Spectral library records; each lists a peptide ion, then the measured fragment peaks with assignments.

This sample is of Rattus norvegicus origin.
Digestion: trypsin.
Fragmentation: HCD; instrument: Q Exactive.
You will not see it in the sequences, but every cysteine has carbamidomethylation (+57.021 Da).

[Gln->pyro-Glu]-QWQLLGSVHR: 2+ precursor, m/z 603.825
147.113  122
150.561  61
159.092  90 Imm-W
169.097  85
175.119  601 y1
183.113  86
183.150  118
185.165  84
189.955  69
199.181  159 internal LL-CO
201.124  103
227.177  81 internal LL
228.134  188
233.165  74
237.134  88 internal VH
249.160  210
261.155  68
270.125  148 a2
277.154  100
279.134  559
297.119  188
298.119  256 b2
300.809  192
306.673  70
426.177  1000 b3
539.258  191 b4
555.298  775 y5
651.367  65 y6-NH3
652.353  103 b5
668.386  467 y6
760.135  78
781.468  299 y7
807.703  72
1004.558  151
1032.552  91
Match confidence: 99%

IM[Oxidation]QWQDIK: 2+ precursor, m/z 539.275
143.117  40
147.113  509 y1
154.075  42
157.134  67
159.092  61 Imm-W
161.092  51
169.134  121
171.076  49
171.091  46
171.111  44
173.129  1000
175.119  122
180.102  643
182.045  59
189.088  145
196.269  40
197.129  114 b2-CH4SO
201.124  164
202.082  118
217.082  47
228.098  199
244.098  81
246.109  154
260.197  352 y2
261.126  203 b2
273.122  42
276.100  68
288.343  40
294.180  202
300.809  124
315.144  61
351.203  387
365.181  275
375.226  71 y3
389.183  55 b3
390.717  48
452.248  63
474.265  92
485.267  57 y4-H2O
486.250  86 y4-NH3
503.277  100 y4
521.275  95
541.204  83
558.227  50 internal QWQD
588.272  49
662.327  170
689.360  181 y5
754.351  81 b6-CH4SO
763.378  271
799.401  78 y6-H2O
800.392  174 y6-NH3
817.425  239 y6
860.391  70
878.404  582
900.451  166 y7-CH4SO
901.484  44
964.456  160 y7
Match confidence: 99%

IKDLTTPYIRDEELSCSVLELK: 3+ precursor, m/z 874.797
147.113  324 y1
175.119  76
185.165  81
197.165  175
201.124  126 internal LS
215.140  77 internal LT
225.160  80 b2-NH3
226.119  110
229.119  89 internal DL
242.187  647 b2
243.134  128 internal EL
244.131  87 internal KD
260.197  623 y2
272.124  202
286.139  98
339.204  136 b3-H2O
357.214  540 b3
371.229  175 y3-H2O
385.208  433
389.241  208 y3
413.205  95
442.304  70 a4
470.298  105 b4
484.312  76 y4-H2O
502.324  192 y4
559.305  75
571.347  91 b5
672.397  121 b6
684.340  72
761.373  108
762.385  123
837.105  194 y21³⁺
866.446  73
867.441  86
876.446  271
935.487  97 y8
975.999  431 y16²⁺
1004.521  104
1021.523  79
1022.538  147
1026.525  278 y17²⁺
1068.548  71 y18-NH3²⁺
1075.567  83
1077.049  445 y18²⁺
1133.601  220 y19²⁺
1134.086  413
1134.574  227
1152.576  74
1177.616  80 y10
1182.101  111 b20²⁺
1191.105  1000 y20²⁺
1193.560  124
1194.574  207
1204.604  99
1234.592  103
1264.610  128
1265.609  249
1367.683  170
1394.657  172
1507.729  217
1523.755  68
1620.811  85
1691.790  73
2122.005  76
Match confidence: 99%

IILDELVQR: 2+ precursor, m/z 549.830
143.118  47
147.113  160
155.081  70
157.134  149
158.099  116
159.092  128
169.134  46
170.061  48
173.128  56
175.119  299 y1
183.113  68
187.087  55
187.144  119
191.082  243
199.181  853 a2
201.123  126 internal LD-CO
203.122  390
204.080  44
212.102  48
215.139  67
217.136  48
227.176  363 b2
229.119  87 internal LD
231.115  102
258.146  76
260.199  61
274.156  49
275.172  102
300.786  102
322.154  118
324.152  50
350.151  56
358.161  63 internal LDE
373.228  63
373.283  52
402.245  87 y3
411.222  48
421.254  92
435.259  47
451.229  45
488.304  47
497.236  60
515.332  97 y4
530.309  49
536.282  94
575.275  127
597.345  45
610.316  66
644.370  263 y5
646.310  110
647.321  105
658.412  101
699.344  119
718.369  44
748.409  91
759.396  381 y6
772.455  122
844.928  51
869.505  283
872.483  1000 y7
881.421  202
883.431  74
985.562  119 y8
1000.487  154
Match confidence: 99%

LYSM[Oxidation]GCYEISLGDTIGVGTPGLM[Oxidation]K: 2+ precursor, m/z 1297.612
162.409  31
235.076  38 internal SM[Oxidation]
249.160  34 a2
277.156  42 b2
294.148  114 y2
300.791  140
364.184  68 b3
415.201  73 internal PGLM[Oxidation]
453.143  44 internal CYE
464.256  53 y4
493.208  53 b4-H2O
497.307  264 y5-CH4SO
543.292  79
561.306  1000 y5
587.199  49
597.190  54
598.352  40 y6-CH4SO
615.193  57
655.377  115 y7-CH4SO
662.351  72 y6
664.273  41 b6-CH4SO
680.233  41
701.358  82 y7-H2O
719.376  428 y7
728.259  49
744.232  135
811.459  188
818.437  108 y8
829.304  48
857.303  68
857.472  66
863.338  47 a7
875.467  360 y9
891.332  52 b7
956.386  47
988.538  83 y10
1002.386  71 b8-H2O
1020.375  124 b8
1025.599  54 y11-CH4SO
1069.454  42
1089.597  114 y11
1133.459  92 b9
1197.643  159 y13-CH4SO
1202.494  67 b10-H2O
1204.624  48 y12
1243.624  57 y13-H2O
1261.644  359 y13
1310.729  62 y14-CH4SO
1374.724  110 y14
1397.759  201 y15-CH4SO
1416.036  48
1443.729  54 y15-H2O
1461.761  449 y15
1510.847  83 y16-CH4SO
1556.748  48
1574.829  147 y16
1703.870  71 y17
1866.906  78
1868.972  54
2007.923  53
Match confidence: 99%